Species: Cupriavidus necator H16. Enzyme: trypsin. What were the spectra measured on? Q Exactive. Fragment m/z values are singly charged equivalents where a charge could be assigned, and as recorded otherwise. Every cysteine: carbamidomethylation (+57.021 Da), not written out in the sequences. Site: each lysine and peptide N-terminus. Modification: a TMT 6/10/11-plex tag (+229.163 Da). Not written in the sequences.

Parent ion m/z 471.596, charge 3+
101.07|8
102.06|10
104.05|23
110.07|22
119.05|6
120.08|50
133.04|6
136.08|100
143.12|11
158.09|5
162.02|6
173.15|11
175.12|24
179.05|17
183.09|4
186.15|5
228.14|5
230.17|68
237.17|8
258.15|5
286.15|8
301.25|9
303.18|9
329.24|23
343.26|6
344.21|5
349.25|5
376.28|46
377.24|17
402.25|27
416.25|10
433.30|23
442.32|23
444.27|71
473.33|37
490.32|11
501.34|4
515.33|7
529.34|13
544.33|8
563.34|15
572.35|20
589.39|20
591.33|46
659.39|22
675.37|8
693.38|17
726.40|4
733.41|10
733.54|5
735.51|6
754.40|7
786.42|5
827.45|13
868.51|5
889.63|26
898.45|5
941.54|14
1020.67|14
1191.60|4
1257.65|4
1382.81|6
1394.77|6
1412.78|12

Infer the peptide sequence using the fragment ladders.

In neutral form, the 3+ precursor at m/z 471.596 has a mass of 1411.766 Da.

y series from the C-terminal end, starting value H2O + H+ (19.018):
y1 175.12: +156.10 = R
y2 303.18: +128.06 = Q
y3 402.25: +99.07 = V
y4 515.33: +113.08 = L/I
y5 572.35: +57.02 = G
y6 659.39: +87.04 = S
Interval from the last y ion to the full peptide (MH+): 753.38 = residues not identified by this step

Starting from a proton (1.007), the b series reads from the N-terminus:
b1 329.24: +328.23 = V with the terminal +229.16
b2 444.27: +115.03 = D
b3 591.33: +147.06 = F
b4 754.40: +163.07 = Y
b6 898.45: +144.05 = a gap that may be G + S (this step gives no order)

VDFYSGIVQR is the matched peptide, and its calculated mass is 1411.766 Da. The mass differences alone cannot distinguish L from I.

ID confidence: almost certain
Interpreted peaks:
101.07,Imm-Q
120.08,Imm-F
136.08,Imm-Y
158.09,y1-NH3
175.12,y1
228.14,internal VQ
230.17,whole tag
258.15,internal SGI
286.15,y2-NH3
301.25,a1
303.18,y2
329.24,b1
402.25,y3
444.27,b2
515.33,y4
563.34,a3
572.35,y5
591.33,b3
659.39,y6
726.40,a4
754.40,b4
898.45,b6
1412.78,parent